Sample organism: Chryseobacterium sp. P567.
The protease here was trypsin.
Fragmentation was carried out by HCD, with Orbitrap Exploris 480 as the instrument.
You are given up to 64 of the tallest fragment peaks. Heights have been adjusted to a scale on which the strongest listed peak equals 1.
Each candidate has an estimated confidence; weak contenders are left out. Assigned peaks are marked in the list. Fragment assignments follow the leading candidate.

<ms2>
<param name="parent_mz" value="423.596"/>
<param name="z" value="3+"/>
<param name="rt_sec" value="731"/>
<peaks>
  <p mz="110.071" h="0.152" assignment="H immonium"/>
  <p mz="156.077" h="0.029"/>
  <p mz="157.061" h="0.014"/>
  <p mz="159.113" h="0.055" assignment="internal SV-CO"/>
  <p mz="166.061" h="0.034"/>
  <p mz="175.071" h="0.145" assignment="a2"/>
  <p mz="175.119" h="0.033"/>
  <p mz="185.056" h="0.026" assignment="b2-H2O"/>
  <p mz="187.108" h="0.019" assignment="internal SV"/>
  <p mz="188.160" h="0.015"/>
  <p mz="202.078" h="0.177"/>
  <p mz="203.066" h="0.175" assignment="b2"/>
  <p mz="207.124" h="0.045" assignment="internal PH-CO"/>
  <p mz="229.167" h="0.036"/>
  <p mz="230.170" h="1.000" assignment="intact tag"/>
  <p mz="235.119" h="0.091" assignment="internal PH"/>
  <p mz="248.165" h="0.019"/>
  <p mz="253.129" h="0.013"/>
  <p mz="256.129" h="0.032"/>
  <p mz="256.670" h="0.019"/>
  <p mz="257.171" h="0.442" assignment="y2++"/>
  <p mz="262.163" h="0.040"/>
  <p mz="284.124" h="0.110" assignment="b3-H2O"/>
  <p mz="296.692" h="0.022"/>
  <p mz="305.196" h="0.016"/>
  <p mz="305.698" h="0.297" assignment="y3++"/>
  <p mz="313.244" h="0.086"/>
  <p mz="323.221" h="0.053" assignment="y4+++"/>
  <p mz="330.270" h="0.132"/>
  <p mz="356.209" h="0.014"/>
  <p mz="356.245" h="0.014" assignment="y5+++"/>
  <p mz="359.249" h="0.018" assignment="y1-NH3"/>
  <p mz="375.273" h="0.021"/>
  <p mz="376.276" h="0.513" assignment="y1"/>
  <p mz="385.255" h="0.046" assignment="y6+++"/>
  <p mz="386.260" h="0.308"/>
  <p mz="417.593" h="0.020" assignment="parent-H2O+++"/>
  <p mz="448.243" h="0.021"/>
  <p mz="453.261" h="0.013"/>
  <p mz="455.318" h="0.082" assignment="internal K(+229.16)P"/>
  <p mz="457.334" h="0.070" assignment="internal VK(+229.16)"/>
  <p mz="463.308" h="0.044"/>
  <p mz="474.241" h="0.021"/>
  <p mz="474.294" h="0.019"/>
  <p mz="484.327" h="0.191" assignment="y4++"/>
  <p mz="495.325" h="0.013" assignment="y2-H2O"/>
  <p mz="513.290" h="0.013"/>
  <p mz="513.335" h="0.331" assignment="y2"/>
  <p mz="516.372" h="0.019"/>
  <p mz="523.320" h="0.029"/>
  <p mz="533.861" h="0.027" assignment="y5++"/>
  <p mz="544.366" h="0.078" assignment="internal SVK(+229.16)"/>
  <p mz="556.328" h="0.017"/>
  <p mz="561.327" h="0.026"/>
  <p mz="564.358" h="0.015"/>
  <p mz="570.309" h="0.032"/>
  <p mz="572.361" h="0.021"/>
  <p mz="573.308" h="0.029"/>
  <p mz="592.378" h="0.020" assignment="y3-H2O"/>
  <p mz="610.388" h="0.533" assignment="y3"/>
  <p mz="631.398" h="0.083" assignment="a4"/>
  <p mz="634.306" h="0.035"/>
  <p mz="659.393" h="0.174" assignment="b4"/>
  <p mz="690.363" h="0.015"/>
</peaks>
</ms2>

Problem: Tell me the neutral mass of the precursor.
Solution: 1267.766 Da, which is the difference m/z − 1.00728 multiplied by 3.

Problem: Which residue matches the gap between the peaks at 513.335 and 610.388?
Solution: A gap of 97.053 fits proline (P), residue mass 97.053.

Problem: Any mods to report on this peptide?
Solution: Yes. Reportable: a TMT 6/10/11-plex tag on K4 and a TMT 6/10/11-plex tag on K7.

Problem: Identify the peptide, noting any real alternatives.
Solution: DSVK(+229.16)PHK(+229.16)
Reliability: 99%
Next best: nothing close